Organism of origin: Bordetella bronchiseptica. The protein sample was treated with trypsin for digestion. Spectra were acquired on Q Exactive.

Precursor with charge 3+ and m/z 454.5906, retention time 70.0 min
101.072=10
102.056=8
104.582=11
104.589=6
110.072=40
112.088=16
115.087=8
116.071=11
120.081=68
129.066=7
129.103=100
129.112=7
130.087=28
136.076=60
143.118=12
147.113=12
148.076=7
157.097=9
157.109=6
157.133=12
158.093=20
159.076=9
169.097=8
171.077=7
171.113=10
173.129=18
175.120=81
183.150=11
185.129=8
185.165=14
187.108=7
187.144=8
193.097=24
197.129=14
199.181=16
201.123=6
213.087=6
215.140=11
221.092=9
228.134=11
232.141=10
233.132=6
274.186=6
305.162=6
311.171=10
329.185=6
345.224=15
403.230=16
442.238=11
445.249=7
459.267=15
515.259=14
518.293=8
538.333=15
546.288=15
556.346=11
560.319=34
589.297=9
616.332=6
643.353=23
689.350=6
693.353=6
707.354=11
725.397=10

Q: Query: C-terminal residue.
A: Residue: arginine (R).

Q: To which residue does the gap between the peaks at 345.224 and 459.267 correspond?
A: The spacing comes out at 114.043. That corresponds to asparagine (N), residue mass 114.043.

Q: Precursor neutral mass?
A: First m/z − 1.00728, then × 3: 1360.750 Da.

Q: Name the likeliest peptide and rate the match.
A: VKGGLTVM[Oxidation]TNGIR
Match confidence: very high

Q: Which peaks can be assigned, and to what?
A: 112.088 imm. R-NH3; 129.112 imm. R; 157.109 y1-H2O+; 158.093 y1-NH3+; 175.120 y1+; 228.134 int GGL; 329.185 int GGLT; 345.224 y3+; 442.238 y4-NH3+; 459.267 y4+; 538.333 b6-H2O+; 556.346 b6+; 560.319 y5+; 643.353 y6-CH4SO+; 689.350 y6-H2O+; 707.354 y6+

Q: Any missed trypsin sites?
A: 1, after K2.